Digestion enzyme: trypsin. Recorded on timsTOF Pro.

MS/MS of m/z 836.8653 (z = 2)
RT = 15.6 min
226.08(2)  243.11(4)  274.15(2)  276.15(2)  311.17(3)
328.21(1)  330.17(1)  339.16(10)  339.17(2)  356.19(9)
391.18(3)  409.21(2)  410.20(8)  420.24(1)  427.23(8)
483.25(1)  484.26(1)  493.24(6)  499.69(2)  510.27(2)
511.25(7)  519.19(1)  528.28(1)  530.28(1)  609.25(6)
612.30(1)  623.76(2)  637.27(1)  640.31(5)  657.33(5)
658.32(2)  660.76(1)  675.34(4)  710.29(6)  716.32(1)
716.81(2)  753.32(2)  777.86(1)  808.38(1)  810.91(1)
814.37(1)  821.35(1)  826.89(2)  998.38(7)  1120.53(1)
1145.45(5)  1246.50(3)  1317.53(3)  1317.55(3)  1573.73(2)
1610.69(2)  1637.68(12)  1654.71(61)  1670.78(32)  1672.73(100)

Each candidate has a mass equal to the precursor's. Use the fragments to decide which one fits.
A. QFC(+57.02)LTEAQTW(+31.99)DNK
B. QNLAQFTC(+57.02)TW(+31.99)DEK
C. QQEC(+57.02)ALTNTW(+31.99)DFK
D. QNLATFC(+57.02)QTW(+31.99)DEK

Pick D, QNLATFC(+57.02)QTW(+31.99)DEK. Count the b and y ions that match: 0 for A, 10 for B, 1 for C and 15 for D.

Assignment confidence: 0.90
What each peak is: 1672.73 [prec], 339.16 [b3-NH3], 356.19 [b3], 427.23 [b4], 410.20 [b4-NH3], 998.38 [y7], 511.25 [b5-NH3], 710.29 [y5], 609.25 [y4], 1145.45 [y8], 657.33 [b6-H2O], 243.11 [b2], 675.34 [b6], 391.18 [y3], 1246.50 [y9], 1317.55 [y10], 499.69 [y7++], 409.21 [b4-H2O], 510.27 [b5-H2O], 658.32 [b6-NH3], 623.76 [y9++], 276.15 [y2], 226.08 [b2-NH3], 528.28 [b5]